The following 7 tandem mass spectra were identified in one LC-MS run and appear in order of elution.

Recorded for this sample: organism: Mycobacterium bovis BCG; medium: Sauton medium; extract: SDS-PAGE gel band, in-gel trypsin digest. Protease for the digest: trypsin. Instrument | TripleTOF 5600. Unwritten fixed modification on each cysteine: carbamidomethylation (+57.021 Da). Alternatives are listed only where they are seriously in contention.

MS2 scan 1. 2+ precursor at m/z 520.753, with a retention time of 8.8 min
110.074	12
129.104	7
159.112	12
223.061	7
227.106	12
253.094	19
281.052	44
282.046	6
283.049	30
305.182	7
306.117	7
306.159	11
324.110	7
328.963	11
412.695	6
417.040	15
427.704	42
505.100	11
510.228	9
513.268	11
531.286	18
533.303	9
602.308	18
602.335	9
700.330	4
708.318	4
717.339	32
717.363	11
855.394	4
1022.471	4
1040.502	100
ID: SVHDAPEGTK
Estimated probability: 0.99
Could also be: none found
Molecular formula: C43H69N13O17
Calculated mass: 1039.4934 Da
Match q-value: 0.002
Matched peaks: {"y3": 305.182, "y5": 531.286, "y6": 602.308, "y7": 717.339, "y8^2+": 427.704, "b5": 510.228, "y1-H2O": 129.104, "y5-H2O": 513.268, "b3-H2O": 306.159, "a2": 159.112, "prec": 1040.502, "imm H": 110.074}

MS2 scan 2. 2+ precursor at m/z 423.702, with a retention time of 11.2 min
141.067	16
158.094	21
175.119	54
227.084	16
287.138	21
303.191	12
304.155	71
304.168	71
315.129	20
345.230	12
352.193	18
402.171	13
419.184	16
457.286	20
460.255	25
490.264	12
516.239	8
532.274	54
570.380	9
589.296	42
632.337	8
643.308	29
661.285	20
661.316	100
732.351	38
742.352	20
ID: NAELDER
Estimated probability: 0.99
Could also be: none found
Molecular formula: C33H55N11O15
Calculated mass: 845.3879 Da
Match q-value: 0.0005
Matched peaks: {"y1": 175.119, "y2": 304.168, "y3": 419.184, "y4": 532.274, "y5": 661.316, "y6": 732.351, "b3": 315.129, "y3-NH3": 402.171, "y5-H2O": 643.308, "a2": 158.094, "a3": 287.138}

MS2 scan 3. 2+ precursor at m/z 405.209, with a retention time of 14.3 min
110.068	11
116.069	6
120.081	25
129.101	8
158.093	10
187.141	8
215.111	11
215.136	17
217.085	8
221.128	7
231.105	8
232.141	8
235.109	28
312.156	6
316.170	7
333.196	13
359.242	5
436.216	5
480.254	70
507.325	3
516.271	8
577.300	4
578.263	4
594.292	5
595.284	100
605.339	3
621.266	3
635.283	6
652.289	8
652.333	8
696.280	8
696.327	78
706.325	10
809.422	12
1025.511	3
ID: ITDFTGR
Estimated probability: 0.99
Could also be: none found
Molecular formula: C35H56N10O12
Calculated mass: 808.4079 Da
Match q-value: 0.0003
Matched peaks: {"y2": 232.141, "y3": 333.196, "y4": 480.254, "y5": 595.284, "y6": 696.327, "b2": 215.136, "b5": 578.263, "b6": 635.283, "y1-NH3": 158.093, "y2-NH3": 215.111, "y3-NH3": 316.170, "b3-H2O": 312.156, "a2": 187.141, "prec": 809.422, "imm F": 120.081}

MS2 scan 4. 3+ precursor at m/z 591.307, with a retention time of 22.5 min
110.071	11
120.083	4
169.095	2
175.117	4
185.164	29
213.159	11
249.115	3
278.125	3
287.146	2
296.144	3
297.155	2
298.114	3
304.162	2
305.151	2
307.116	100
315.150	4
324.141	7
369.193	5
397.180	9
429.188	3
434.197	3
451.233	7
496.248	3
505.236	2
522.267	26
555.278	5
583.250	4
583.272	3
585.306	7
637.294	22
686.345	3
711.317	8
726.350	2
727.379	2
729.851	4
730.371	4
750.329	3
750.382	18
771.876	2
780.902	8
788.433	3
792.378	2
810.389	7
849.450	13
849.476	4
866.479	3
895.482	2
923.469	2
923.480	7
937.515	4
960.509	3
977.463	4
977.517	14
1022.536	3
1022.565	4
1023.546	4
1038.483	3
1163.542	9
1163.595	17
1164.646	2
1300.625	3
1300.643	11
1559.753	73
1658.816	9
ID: LVTSAHWQVIDAFER
Estimated probability: 0.99
Could also be: none found
Molecular formula: C81H122N22O23
Calculated mass: 1770.9053 Da
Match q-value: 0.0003
Matched peaks: {"y1": 175.117, "y2": 304.162, "y3": 451.233, "y4": 522.267, "y5": 637.294, "y6": 750.382, "y7": 849.450, "y8": 977.517, "y9": 1163.595, "y10": 1300.643, "y11^2+": 686.345, "y12^2+": 729.851, "y13": 1559.753, "y14": 1658.816, "b2": 213.159, "b8": 923.469, "b9": 1022.536, "y3-NH3": 434.197, "y4-NH3": 505.236, "y13-NH3^2+": 771.876, "b13-NH3^2+": 726.350, "a2": 185.164, "a8": 895.482, "prec-H2O^3+": 585.306, "internal WQ-CO": 287.146, "internal WQ": 315.150, "internal HW": 324.141, "internal TSAH": 397.180, "imm H": 110.071, "imm F": 120.083, "b9 M+1": 1023.546}

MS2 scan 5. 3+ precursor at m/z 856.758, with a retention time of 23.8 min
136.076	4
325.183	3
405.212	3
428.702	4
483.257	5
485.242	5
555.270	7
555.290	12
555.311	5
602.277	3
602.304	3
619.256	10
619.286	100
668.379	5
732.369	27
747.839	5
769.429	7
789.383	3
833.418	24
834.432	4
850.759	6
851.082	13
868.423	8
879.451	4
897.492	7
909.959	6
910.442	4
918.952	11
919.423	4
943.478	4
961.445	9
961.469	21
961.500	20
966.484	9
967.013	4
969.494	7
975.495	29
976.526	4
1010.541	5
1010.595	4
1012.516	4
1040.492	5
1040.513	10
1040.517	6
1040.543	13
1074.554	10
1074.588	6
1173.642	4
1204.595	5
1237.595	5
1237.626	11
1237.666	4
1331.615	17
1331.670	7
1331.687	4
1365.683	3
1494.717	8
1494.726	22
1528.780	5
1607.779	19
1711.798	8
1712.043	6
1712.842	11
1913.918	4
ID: AGRPTPEM[+15.9949]LAYQYLQTLPEM[+15.9949]AR
Estimated probability: 0.99
Could also be: none found
Molecular formula: C112H178N30O35S2
Calculated mass: 2567.2512 Da
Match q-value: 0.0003
Matched peaks: {"y5": 619.286, "y6": 732.369, "y7": 833.418, "y8": 961.469, "y9": 1074.554, "y10": 1237.626, "y11": 1365.683, "y12": 1528.780, "y14": 1712.842, "b5": 483.257, "b8^2+": 428.702, "b9": 969.494, "b9^2+": 485.242, "b10": 1040.517, "b11^2+": 602.304, "b12": 1331.615, "b13": 1494.717, "b13^2+": 747.839, "b14": 1607.779, "b15^2+": 868.423, "b16^2+": 918.952, "b17^2+": 975.495, "y5-CH4SO": 555.290, "y6-CH4SO": 668.379, "y7-CH4SO": 769.429, "y8-H2O": 943.478, "b10-CH4SO": 976.526, "b16-H2O^2+": 909.959, "b16-NH3^2+": 910.442, "b17-H2O^2+": 966.484, "a10": 1012.516, "prec-H2O^3+": 850.759, "prec-NH3^3+": 851.082, "internal QYL": 405.212, "imm Y": 136.076, "y7 M+1": 834.432}

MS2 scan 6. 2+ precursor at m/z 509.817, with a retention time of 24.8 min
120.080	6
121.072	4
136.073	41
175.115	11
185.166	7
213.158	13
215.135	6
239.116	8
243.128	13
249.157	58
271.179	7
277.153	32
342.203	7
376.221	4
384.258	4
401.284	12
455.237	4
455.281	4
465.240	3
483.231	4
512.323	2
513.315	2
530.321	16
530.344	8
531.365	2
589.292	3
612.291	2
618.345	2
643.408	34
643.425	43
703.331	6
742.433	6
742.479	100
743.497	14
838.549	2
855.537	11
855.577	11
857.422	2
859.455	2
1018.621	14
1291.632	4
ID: YLVLELLR
Estimated probability: 0.99
Could also be: none found
Molecular formula: C49H83N11O12
Calculated mass: 1017.6223 Da
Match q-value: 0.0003
Matched peaks: {"y1": 175.115, "y3": 401.284, "y4": 530.321, "y5": 643.408, "y6": 742.479, "b2": 277.153, "b3": 376.221, "b5": 618.345, "y2-NH3": 271.179, "y3-NH3": 384.258, "y4-H2O": 512.323, "a2": 249.157, "prec": 1018.621, "internal LV-CO": 185.166, "internal LV": 213.158, "internal LE-CO": 215.135, "internal LE": 243.128, "internal VLE": 342.203, "internal LVLE": 455.281, "imm Y": 136.073}

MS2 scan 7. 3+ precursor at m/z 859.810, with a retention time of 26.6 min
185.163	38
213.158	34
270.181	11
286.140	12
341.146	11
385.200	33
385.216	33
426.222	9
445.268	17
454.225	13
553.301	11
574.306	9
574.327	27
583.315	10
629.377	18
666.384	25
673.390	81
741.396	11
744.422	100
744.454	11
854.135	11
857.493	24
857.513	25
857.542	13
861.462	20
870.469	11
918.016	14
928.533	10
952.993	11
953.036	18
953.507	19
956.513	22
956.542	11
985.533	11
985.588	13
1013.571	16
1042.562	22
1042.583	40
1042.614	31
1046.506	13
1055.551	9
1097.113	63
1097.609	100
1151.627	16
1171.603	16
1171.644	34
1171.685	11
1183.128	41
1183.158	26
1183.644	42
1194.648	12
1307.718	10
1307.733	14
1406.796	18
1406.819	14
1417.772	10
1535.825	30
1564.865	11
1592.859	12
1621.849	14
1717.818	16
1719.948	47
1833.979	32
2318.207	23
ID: VLGDPALPHLFFVEGGALAVENALK
Estimated probability: 0.99
Could also be: none found
Molecular formula: C121H189N29O33
Calculated mass: 2576.4003 Da
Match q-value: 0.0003
Matched peaks: {"y4": 445.268, "y5": 574.327, "y6": 673.390, "y7": 744.422, "y8": 857.513, "y9": 928.533, "y10": 985.588, "y11": 1042.583, "y12": 1171.644, "y14": 1417.772, "y15": 1564.865, "y18^2+": 956.513, "y21^2+": 1097.113, "y23^2+": 1183.128, "b2": 213.158, "b3": 270.181, "b4": 385.216, "b6": 553.301, "b7": 666.384, "b10": 1013.571, "b12": 1307.718, "b13": 1406.796, "b14": 1535.825, "b15": 1592.859, "b18": 1833.979, "b19^2+": 953.036, "b23": 2318.207, "a2": 185.163, "prec-NH3^3+": 854.135, "internal LGD": 286.140, "internal GDPA": 341.146, "internal PALPHL": 629.377, "y21^2+ M+1": 1097.609, "y23^2+ M+1": 1183.644}